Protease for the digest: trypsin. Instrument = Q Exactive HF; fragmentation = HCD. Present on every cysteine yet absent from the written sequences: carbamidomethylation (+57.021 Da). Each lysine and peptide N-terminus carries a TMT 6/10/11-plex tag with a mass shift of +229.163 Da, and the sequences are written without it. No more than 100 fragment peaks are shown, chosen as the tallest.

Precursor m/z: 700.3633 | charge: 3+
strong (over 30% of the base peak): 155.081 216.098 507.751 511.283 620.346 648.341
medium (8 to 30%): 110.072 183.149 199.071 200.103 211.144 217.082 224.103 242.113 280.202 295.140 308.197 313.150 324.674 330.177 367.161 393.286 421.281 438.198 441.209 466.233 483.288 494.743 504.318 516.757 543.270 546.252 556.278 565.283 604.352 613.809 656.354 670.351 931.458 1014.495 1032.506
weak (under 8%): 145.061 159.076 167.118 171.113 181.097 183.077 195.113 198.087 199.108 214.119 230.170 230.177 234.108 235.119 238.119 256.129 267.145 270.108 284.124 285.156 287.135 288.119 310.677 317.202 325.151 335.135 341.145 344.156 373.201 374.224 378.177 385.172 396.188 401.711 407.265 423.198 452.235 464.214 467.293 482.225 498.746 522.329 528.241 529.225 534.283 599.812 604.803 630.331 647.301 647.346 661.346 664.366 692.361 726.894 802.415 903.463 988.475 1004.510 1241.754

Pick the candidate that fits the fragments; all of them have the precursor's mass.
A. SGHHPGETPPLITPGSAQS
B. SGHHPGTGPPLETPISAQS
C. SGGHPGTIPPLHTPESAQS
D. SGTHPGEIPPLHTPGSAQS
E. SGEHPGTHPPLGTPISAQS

Chosen: A (SGHHPGETPPLITPGSAQS). The b and y ions that match come to 19 for A, 11 for B, 3 for C, 6 for D and 8 for E.

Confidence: high, 99%
Annotation: 234.108 (y2); 546.252 (y6); 647.301 (y7); 317.202 (b1); 374.224 (b2); 511.283 (b3); 648.341 (b4); 324.674 (b4^2+); 373.201 (b5^2+); 802.415 (b6); 401.711 (b6^2+); 931.458 (b7); 466.233 (b7^2+); 1032.506 (b8); 516.757 (b8^2+); 565.283 (b9^2+); 613.809 (b10^2+); 670.351 (b11^2+); 726.894 (b12^2+); 216.098 (y2-H2O); 217.082 (y2-NH3); 287.135 (y3-H2O); 288.119 (y3-NH3); 528.241 (y6-H2O); 529.225 (y6-NH3); 630.331 (b4-H2O); 1014.495 (b8-H2O); 507.751 (b8-H2O^2+); 556.278 (b9-H2O^2+); 604.803 (b10-H2O^2+); 661.346 (b11-H2O^2+); 483.288 (a3); 620.346 (a4); 903.463 (a7); 1004.510 (a8); 145.061 (internal GS); 155.081 (internal PG); 159.076 (internal SA); 167.118 (internal PP-CO); 171.113 (internal TP-CO); 181.097 (internal TP-H2O); 183.149 (internal PL-CO); 195.113 (internal PP); 199.108 (internal TP); 200.103 (internal AQ); 211.144 (internal PL); 224.103 (internal PGS-H2O); 235.119 (internal HP); 238.119 (internal TPG-H2O); 242.113 (internal PGS); 256.129 (internal TPG); 284.124 (internal PGE); 308.197 (internal PPL); 313.150 (internal PGSA); 344.156 (internal GSAQ); 385.172 (internal PGET); 421.281 (internal PPLI); 441.209 (internal PGSAQ); 482.225 (internal PGETP); 522.329 (internal PPLIT); 110.072 (immonium H); 230.170 (tag ion)